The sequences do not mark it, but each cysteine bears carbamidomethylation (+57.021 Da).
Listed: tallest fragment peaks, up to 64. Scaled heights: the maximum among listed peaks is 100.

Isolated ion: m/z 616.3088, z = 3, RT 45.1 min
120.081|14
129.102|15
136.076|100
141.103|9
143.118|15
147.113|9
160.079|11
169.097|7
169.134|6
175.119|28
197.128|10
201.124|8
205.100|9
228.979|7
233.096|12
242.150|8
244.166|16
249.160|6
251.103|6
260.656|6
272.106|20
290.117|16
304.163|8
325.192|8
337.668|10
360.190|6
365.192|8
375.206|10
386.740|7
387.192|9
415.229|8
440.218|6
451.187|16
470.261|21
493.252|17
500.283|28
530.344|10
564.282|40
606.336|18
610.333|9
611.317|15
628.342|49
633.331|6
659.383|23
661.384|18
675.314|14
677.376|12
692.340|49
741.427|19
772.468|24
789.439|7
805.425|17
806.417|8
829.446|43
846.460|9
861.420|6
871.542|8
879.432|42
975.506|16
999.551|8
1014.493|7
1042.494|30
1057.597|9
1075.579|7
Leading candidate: GLGHQIASDYLQIM[+15.9949]ER
Confidence: confident, 99%
Chemical formula: C79H127N23O26S; Calculated mass: 1845.9043 Da; Mass error: +0.1 ppm; Intensity explained: 51%; Backbone bonds with an ion: 10 of 15; Neutral mass: 1845.905 Da
Identified fragments: 136.08 Y immonium; 143.12 a2; 175.12 y1; 242.15 internal QI; 304.16 y2; 337.67 y5-H2O²⁺; 365.19 b4; 440.22 b9²⁺; 493.25 b5; 500.28 y4-CH4SO; 564.28 y4; 606.34 b6; 628.34 y5-CH4SO; 675.31 y5-NH3; 677.38 b7; 692.34 y5; 741.43 y6-CH4SO; 805.43 y6; 861.42 b9-H2O; 879.43 b9; 1042.49 b10

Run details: The sample: organism: Metallosphaera javensis; material: whole cells; treatment: none (host monoculture). Protease: trypsin. Run on Orbitrap Exploris 480, fragmented with HCD.